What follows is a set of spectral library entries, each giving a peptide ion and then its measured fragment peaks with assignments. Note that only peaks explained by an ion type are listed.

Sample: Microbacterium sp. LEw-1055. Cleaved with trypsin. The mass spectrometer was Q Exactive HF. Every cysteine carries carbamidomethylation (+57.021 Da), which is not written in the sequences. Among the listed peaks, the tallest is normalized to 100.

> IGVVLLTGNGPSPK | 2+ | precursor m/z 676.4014
{129.10, 42%}(y1-H2O) {157.10, 12%}(GV internal) {171.11, 69%}(b2) {185.16, 32%}(VL-CO internal) {213.16, 35%}(VL internal) {226.16, 12%}(y2-H2O)
{244.17, 44%}(y2) {256.16, 47%}(GVV internal) {270.18, 100%}(b3) {341.25, 15%}(a4) {369.25, 38%}(b4) {428.25, 9%}(y4)
{485.27, 36%}(y5) {656.34, 54%}(y7) {757.39, 92%}(y8) {870.47, 85%}(y9) {983.56, 64%}(y10) {1082.61, 17%}(y11)
Reliability: 99%

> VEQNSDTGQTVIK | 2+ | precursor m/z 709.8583
{101.07, 82%}(imm(Q)) {102.06, 18%}(imm(E)) {129.10, 31%}(y1-H2O) {130.09, 37%}(y1-NH3) {147.11, 63%}(y1) {201.12, 100%}(a2)
{229.12, 42%}(b2) {260.20, 42%}(y2) {460.31, 13%}(y4) {645.39, 42%}(y6) {746.44, 44%}(y7) {948.50, 17%}(y9)
{1062.54, 34%}(y10)
Reliability: 99%

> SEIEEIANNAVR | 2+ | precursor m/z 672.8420
{175.12, 41%}(y1) {189.09, 46%}(a2) {215.14, 15%}(EI-CO internal) {217.08, 100%}(b2) {243.13, 25%}(EI internal) {372.18, 17%}(EIE internal)
{573.31, 20%}(y5) {644.35, 74%}(y6) {757.43, 19%}(y7) {886.48, 24%}(y8) {1015.51, 41%}(y9)
Reliability: 99%